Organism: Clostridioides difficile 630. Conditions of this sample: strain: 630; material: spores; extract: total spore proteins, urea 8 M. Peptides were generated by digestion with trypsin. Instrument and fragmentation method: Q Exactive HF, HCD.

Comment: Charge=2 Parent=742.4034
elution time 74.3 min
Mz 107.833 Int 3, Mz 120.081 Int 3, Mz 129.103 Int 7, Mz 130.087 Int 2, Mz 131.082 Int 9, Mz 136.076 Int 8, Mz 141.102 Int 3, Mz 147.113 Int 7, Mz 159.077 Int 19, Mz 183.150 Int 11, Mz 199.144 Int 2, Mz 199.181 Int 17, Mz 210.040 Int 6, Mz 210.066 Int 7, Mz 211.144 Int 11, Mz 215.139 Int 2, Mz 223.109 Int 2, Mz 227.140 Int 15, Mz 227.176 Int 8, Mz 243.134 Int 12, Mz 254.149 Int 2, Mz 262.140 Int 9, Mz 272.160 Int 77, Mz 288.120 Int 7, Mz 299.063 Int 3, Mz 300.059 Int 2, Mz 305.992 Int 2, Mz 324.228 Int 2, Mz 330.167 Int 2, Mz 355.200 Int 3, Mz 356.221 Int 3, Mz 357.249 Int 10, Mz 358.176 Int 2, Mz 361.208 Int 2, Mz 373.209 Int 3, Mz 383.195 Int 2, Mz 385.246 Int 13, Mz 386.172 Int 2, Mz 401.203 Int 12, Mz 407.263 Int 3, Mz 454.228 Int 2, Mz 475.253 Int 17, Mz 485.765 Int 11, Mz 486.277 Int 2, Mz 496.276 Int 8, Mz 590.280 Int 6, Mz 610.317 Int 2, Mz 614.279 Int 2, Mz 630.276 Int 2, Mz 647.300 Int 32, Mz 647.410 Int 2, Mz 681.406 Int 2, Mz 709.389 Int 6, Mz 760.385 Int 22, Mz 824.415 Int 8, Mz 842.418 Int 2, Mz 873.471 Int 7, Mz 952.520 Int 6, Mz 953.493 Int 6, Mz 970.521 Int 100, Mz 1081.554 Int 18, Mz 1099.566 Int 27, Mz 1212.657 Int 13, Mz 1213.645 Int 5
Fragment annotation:
147.113	y1
262.140	y2
361.208	y3
475.253	y4
590.280	y5
647.300	y6
760.385	y7
873.471	y8
970.521	y9
485.765	y9++
1099.566	y10
1212.657	y11
159.077	b2
272.160	b3
385.246	b4
129.103	y1-H2O
130.087	y1-NH3
630.276	y6-NH3
952.520	y9-H2O
953.493	y9-NH3
1081.554	y10-H2O
254.149	b3-H2O
496.276	b5-H2O
131.082	a2
357.249	a4
183.150	int PL-CO
199.181	int LI-CO
211.144	int PL
215.139	int IE-CO
227.176	int LI
243.134	int IE
324.228	int PLI
356.221	int LIE
610.317	int PLIGDN
Ranked matches:
* SALIEPLIGDNVDK [confident]
Calculated mass: 1482.7930 Da; Explained intensity: 80%; Bonds covered: 12 of 13; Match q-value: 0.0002; Residues whose order the peaks leave open: S1-A2